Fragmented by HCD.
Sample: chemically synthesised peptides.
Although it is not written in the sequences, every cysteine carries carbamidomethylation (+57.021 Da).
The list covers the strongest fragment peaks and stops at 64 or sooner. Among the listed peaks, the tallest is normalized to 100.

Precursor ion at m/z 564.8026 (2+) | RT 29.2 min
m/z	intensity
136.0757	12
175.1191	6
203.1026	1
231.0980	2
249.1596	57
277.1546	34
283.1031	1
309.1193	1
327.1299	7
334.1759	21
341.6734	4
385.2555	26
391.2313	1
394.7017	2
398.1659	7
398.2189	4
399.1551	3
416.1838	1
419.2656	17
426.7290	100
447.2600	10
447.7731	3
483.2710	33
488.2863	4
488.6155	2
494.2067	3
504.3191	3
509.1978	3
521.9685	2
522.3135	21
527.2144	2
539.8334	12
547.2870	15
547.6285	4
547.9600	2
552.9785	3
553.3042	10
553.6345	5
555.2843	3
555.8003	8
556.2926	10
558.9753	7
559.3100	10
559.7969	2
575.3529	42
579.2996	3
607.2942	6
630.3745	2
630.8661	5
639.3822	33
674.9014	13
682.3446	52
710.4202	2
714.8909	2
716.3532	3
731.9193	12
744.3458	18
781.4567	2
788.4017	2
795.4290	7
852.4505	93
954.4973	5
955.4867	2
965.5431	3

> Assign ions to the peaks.
y1	175.12
y3	385.26
y4	522.31
y5	682.34
y5 2+	341.67
y6	795.43
y6 2+	398.22
y7	852.45
y7 2+	426.73
y8	965.54
y8 2+	483.27
b2	277.15
b3	334.18
b4	447.26
b5	607.29
b6	744.35
a2	249.16
a4	419.27
a5	579.30
a6	716.35
p-H2O 2+	555.80
p-NH3 2+	556.29
immonium Y	136.08

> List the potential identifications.
YLGICHPLR
P(correct): 99%

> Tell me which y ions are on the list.
y1, y3, y4, y5, y6, y7 and y8.

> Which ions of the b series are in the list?
b2, b3, b4, b5 and b6.

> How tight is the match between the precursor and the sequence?
The computed m/z is 564.8028; the error is therefore -0.3 ppm.

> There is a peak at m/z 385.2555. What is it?
At m/z 385.2555 the ion is y3, which denotes the last 3 residues (PLR), charge 1+.